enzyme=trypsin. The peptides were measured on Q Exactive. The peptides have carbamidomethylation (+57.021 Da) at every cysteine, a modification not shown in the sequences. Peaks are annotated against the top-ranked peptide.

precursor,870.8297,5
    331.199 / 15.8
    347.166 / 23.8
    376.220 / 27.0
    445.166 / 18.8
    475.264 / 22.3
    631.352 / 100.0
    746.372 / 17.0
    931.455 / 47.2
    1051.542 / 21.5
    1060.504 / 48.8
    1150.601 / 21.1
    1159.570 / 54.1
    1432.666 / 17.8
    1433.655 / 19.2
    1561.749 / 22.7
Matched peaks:
y3+ 347.166
b3+ 376.220
int. TNND 445.166
y4+ 475.264
y6+ 631.352
y7+ 746.372
y9+ 931.455
y10+ 1060.504
y11+ 1159.570
y13+ 1432.666
ID: VIYPAGQKQEQLAVTNNDENSTYLIQSWVENADGVKDGR (confidence 0.60); or something else (confidence 0.40)